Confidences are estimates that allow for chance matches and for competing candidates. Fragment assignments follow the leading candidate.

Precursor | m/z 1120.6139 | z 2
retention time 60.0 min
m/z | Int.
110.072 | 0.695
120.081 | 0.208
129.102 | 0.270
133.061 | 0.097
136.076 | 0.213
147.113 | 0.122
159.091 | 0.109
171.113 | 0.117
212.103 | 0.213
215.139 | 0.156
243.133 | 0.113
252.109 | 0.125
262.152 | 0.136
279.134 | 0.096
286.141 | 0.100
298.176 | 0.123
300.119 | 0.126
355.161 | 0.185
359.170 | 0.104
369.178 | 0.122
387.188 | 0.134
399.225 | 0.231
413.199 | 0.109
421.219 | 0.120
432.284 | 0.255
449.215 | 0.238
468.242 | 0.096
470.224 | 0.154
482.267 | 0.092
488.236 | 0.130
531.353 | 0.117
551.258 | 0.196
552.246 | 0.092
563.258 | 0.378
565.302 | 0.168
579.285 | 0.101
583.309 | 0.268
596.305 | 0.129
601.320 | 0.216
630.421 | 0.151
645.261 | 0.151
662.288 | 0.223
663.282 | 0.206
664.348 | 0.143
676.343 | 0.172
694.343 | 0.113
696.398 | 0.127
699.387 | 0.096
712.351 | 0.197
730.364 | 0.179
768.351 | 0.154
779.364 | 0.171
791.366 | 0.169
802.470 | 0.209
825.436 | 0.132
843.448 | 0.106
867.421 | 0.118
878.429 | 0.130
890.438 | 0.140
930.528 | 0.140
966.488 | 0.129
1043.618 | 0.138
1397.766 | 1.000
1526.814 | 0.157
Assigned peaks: 147.113 y1 +K | 432.284 y4 +TAL | 531.353 y5 +V | 630.421 y6 +V | 802.470 y8 +GD | 930.528 y9 +Q | 1043.618 y10 +L | 1397.766 y13 +PEQ | 699.387 y13^2+ | 1526.814 y14 +E | 171.113 b2 +LG | 399.225 b4 +ID | 601.320 b6 +TT | 843.448 b8 +LE | 129.102 y1-H2O | 482.267 b5-H2O | 583.309 b6-H2O | 696.398 b7-H2O | 825.436 b8-H2O | 286.141 int GID | 355.161 int PEQ | 387.188 int GIDT | 596.305 int PEQLQ
Possible peptides:
- LGIDTTLEPEQLQGDVVTALK: confident, 99%
Modifications: none | Monoisotopic mass: 2239.1947 Da | Backbone bonds with an ion: 12 of 20 | Measured neutral mass: 2239.213 Da | Order not fixed by the main ion series: L1-G2, I3-D4, P9-Q11, G14-D15, T18-L20

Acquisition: Digest: trypsin. Instrument used: Q Exactive. Fragmentation used: HCD.